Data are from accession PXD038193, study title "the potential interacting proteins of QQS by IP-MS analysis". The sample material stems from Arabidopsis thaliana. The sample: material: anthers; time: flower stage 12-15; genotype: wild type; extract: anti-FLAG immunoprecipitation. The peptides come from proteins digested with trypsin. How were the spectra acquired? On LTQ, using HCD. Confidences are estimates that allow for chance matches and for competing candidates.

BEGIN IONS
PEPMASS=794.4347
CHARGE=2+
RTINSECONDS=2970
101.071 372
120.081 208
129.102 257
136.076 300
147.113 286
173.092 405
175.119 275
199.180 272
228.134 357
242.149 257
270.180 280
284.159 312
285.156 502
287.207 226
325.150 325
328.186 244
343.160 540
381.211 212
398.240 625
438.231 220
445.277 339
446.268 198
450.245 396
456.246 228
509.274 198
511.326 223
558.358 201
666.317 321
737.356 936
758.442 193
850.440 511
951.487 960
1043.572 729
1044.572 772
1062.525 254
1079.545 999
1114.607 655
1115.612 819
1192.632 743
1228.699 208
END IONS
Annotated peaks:
| m/z | ion |
|---|---|
| 147.113 | y1 +K |
| 445.277 | y4 +NAI |
| 558.358 | y5 +I |
| 758.442 | y7 +AE |
| 1043.572 | y10 +GDL |
| 1114.607 | y11 +A |
| 173.092 | b2 +AT |
| 129.102 | y1-H2O |
| 343.160 | b4-H2O |
| 456.246 | b5-H2O |
| 242.149 | LAG internal |
| 1044.572 | y10 iso1 |
| 1115.612 | y11 iso1 |
Proposed peptide: ATSTLAGDLAEINAIK
Estimated confidence: very likely
Molecular formula: C68H118N18O25; Theoretical neutral mass: 1586.8516 Da; Mass error: +2.1 ppm; Explained intensity: 35%; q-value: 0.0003; Precursor neutral mass: 1586.855 Da; Stretches of unproven order: A1-T2, S3-L5, G7-L9, A10-E11, N13-I15